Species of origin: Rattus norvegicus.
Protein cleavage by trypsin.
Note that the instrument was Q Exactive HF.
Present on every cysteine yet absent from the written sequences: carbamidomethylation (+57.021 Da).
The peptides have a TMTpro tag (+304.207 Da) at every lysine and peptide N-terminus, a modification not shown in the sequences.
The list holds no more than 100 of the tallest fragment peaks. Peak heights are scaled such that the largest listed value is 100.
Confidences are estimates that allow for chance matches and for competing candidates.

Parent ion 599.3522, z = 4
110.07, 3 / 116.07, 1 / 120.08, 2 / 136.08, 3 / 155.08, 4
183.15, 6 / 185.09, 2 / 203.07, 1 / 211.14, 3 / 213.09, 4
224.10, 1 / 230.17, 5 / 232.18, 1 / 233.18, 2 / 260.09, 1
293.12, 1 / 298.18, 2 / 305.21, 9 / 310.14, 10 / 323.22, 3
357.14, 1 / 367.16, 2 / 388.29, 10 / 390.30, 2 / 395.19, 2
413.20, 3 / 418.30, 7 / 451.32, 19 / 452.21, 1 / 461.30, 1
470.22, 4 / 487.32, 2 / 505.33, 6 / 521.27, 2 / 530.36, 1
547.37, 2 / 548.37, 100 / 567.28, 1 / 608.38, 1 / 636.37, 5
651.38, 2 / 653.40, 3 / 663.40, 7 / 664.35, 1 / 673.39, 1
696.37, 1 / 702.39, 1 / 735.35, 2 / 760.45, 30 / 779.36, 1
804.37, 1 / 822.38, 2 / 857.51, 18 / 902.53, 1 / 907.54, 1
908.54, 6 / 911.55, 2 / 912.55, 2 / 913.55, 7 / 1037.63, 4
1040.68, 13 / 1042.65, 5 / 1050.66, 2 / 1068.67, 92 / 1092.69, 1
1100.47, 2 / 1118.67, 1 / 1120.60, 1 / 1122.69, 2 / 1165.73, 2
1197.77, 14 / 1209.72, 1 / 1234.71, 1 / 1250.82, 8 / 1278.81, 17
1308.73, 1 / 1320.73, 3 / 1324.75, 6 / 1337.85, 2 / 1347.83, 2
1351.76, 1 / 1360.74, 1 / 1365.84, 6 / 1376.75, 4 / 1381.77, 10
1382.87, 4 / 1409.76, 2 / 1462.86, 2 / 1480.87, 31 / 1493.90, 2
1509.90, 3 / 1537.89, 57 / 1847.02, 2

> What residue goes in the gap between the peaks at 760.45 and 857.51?
The interval measures 97.06 and matches proline (P), residue mass 97.05.

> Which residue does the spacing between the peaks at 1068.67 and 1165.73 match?
A gap of 97.06 fits proline (P), residue mass 97.05.

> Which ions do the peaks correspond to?
- y(1), 451.32
- y(2), 548.37
- y(3), 663.40
- y(4), 760.45
- y(5), 857.51
- b(1), 418.30
- b(2), 505.33
- b(3), 636.37
- b(4), 1068.67
- b(5), 1165.73
- b(6), 1278.81
- b(7), 1365.84
- b(8), 1480.87
- b(9), 1537.89
- b(12), 1847.02
- y(2)-H2O, 530.36
- b(2)-H2O, 487.32
- b(4)-H2O, 1050.66
- b(7)-H2O, 1347.83
- b(8)-H2O, 1462.86
- a(1), 390.30
- a(3), 608.38
- a(4), 1040.68
- a(6), 1250.82
- a(7), 1337.85
- a(9), 1509.90
- internal-GP, 155.08
- internal-PL-CO, 183.15
- internal-PD-CO, 185.09
- internal-SD, 203.07
- internal-PL, 211.14
- internal-PD, 213.09
- internal-SDG, 260.09
- internal-PLS, 298.18
- internal-PPD, 310.14
- internal-SDGP, 357.14
- internal-DGPP, 367.16
- internal-PLSD, 413.20
- internal-PLSDG, 470.22
- internal-PLSDGP, 567.28
- internal-SMK, 651.38
- whole tag, 305.21

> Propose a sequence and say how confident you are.
LSMKPLSDGPPDPK
Assignment confidence: secure
Other contenders: none